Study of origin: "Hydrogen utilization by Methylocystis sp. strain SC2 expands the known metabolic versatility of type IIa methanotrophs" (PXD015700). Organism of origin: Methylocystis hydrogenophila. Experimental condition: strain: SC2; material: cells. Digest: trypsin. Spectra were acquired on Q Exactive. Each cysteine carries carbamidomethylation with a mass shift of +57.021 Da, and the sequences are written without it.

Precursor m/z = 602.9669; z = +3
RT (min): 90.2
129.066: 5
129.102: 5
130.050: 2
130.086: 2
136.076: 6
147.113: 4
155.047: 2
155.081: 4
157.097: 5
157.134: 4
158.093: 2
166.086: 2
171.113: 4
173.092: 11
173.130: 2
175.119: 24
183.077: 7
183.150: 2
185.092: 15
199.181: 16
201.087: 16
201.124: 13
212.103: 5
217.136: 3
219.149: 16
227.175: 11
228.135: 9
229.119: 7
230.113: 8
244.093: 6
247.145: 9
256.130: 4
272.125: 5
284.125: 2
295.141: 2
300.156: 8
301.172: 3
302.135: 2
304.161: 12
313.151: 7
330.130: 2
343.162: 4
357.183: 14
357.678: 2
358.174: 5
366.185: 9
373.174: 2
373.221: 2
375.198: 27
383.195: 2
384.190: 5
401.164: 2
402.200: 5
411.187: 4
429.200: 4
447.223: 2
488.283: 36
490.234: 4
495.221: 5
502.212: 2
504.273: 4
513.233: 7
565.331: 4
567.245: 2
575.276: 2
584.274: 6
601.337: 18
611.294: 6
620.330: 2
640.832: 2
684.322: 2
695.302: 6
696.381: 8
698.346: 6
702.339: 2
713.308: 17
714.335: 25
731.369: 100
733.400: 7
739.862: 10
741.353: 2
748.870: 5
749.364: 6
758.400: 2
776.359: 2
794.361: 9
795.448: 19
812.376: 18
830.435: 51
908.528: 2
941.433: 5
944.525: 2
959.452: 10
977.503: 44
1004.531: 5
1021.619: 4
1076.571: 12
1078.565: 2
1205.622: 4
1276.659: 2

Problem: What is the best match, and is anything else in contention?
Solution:
#1 GATTAEAEVFVQDLAER, 0.99

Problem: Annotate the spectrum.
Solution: 129.066 b2 | 155.081 AT-H2O internal | 158.093 y1-NH3 | 173.092 AT internal | 175.119 y1 | 183.077 AE-H2O internal | 201.087 AE internal | 201.124 EV-CO internal | 212.103 b3-H2O | 219.149 VF-CO internal | 228.135 VQ internal | 229.119 EV internal | 230.113 b3 | 244.093 QD internal | 247.145 VF internal | 272.125 AEA internal | 284.125 TAE-H2O internal | 300.156 AEV internal | 302.135 TAE internal | 304.161 y2 | 313.151 b4-H2O | 330.130 EAE internal | 343.162 VQD internal | 357.183 y3-H2O | 357.678 y6-NH3^2 | 358.174 y3-NH3 | 366.185 y6^2 | 373.174 TAEA internal | 375.198 y3 | 384.190 b5-H2O | 401.164 AEAE internal | 402.200 b5 | 429.200 EAEV internal | 447.223 AEVF internal | 488.283 y4 | 513.233 b6-H2O | 584.274 b7-H2O | 713.308 b8-H2O | 714.335 y6-NH3 | 731.369 y6 | 812.376 b9-H2O | 830.435 y7 | 959.452 b10-H2O | 977.503 y8 | 1076.571 y9 | 1205.622 y10 | 1276.659 y11

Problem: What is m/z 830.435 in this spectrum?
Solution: That peak, m/z 830.435, is y7: the last 7 residues (VQDLAER), charge 1+.

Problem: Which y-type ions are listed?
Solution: y1, y2, y3, y4, y6, y7, y8, y9, y10 and y11.

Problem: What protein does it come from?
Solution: Transglutaminase family protein (EHO51_10290, A0A3G8M7D0, Methylocystis rosea), residues 420 to 436.

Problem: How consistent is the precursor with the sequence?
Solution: The calculated value is m/z 602.9671, and the resulting error is -0.4 ppm.